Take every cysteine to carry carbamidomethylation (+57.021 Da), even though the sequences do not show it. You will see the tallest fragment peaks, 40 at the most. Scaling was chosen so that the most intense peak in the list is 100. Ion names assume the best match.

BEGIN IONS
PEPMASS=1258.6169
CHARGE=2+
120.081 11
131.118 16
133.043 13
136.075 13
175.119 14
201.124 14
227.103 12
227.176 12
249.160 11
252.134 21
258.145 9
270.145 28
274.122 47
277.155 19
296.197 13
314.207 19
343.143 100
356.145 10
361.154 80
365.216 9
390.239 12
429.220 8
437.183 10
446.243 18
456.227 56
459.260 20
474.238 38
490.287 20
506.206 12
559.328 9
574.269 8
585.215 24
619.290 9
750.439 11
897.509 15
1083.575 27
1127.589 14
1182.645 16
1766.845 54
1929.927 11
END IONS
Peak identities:
| m/z | ion |
|---|---|
| 120.081 | imm F |
| 133.043 | imm C(cam) |
| 136.075 | imm Y |
| 201.124 | internal SI |
| 227.103 | internal PE |
| 227.176 | internal II |
| 249.160 | internal IY-CO |
| 258.145 | y2-H2O |
| 274.122 | b2 |
| 277.155 | internal IY |
| 296.197 | internal SII-H2O |
| 314.207 | internal SII |
| 343.143 | b3-H2O |
| 356.145 | internal PEE |
| 361.154 | b3 |
| 390.239 | internal IIY |
| 446.243 | a4 |
| 456.227 | b4-H2O |
| 474.238 | b4 |
| 490.287 | y4 |
| 585.215 | internal PEEND |
| 750.439 | y6 |
| 897.509 | y7 |
| 1083.575 | y9 |
| 1182.645 | y10 |
| 1766.845 | y15 |
| 1929.927 | y16 |
Putative peptide: LCSIIYPEENDVGEFFLTLEK - 99%
Elemental formula: C115H174N24O37S | Error: +0.0 ppm | Bond coverage: 10 of 20 | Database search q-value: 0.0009 | Measured neutral mass: 2515.219 Da | Residues the ladder does not order: L1-C2, P7-D11, G13-E14, F16-L17, T18-K21

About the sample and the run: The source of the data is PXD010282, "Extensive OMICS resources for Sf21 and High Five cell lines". Species in the dataset: Spodoptera frugiperda and Trichoplusia ni. Recorded for this sample: strain: Sf21; material: cells; extract: tryptic peptides, high pH reversed-phase prefractionated; method: MaxQuant Andromeda peak list, HCD FTMS. Digest: trypsin. Fragments with a clear isotope pattern were recalculated as singly charged ions.